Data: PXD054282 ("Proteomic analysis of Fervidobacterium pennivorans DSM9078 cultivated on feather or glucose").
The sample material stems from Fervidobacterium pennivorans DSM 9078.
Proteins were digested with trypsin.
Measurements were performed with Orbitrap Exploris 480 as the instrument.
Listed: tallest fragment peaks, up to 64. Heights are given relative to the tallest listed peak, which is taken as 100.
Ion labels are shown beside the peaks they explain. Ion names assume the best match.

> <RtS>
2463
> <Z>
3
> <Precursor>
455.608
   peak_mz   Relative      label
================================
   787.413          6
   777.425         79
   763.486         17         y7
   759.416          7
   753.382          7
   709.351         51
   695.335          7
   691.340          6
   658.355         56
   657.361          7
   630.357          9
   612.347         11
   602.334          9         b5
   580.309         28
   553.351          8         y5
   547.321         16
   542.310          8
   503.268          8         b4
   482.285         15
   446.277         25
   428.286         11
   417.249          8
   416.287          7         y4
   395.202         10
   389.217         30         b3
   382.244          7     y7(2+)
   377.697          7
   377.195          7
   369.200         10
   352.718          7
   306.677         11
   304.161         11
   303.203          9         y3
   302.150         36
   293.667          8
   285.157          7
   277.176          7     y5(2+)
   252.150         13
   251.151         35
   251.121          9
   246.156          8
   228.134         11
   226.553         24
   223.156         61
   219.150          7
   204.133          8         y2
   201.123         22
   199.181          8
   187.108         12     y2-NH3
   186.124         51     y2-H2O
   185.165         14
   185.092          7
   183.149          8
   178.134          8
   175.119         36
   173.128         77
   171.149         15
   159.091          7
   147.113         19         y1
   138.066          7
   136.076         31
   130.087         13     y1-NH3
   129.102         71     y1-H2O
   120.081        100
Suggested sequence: M(ox)KINVPLHIVGK
P(correct): 90%
Mods: oxidation on M1; Elemental formula: C62H109N17O15S; Monoisotopic mass: 1363.8010 Da; Cleavages seen: 8 of 11; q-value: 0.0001; Source protein: Large ribosomal subunit protein bL25 (rplY, H9UBV0); Residues: 108-119; Measured neutral mass: 1363.802 Da; Stretches of unproven order: M1-I3, P6-L7